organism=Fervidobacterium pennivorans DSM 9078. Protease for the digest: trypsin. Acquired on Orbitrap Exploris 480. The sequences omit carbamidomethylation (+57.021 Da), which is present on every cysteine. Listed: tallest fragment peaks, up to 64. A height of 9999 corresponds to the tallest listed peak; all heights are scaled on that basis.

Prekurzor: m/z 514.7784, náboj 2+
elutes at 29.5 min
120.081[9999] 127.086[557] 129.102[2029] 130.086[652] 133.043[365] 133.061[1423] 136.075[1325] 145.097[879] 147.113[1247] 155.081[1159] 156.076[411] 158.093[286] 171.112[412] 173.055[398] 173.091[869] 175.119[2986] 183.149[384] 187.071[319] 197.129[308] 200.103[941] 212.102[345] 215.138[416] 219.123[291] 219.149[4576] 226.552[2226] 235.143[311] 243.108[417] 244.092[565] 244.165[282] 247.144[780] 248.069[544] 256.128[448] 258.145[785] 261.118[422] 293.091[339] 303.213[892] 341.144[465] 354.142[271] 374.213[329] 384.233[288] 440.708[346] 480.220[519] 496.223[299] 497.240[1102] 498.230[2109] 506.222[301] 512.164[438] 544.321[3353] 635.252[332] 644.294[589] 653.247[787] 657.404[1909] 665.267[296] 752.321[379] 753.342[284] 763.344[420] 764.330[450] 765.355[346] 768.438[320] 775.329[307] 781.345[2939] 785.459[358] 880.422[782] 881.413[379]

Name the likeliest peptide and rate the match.
GDAQIGLQAR
Confidence: high, 99%

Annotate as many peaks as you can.
175.119 → y1
374.213 → y3
544.321 → y5
657.404 → y6
785.459 → y7
173.055 → b2
244.092 → b3
158.093 → y1-NH3
768.438 → y7-NH3
354.142 → b4-H2O

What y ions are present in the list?
y1, y3, y5, y6 and y7.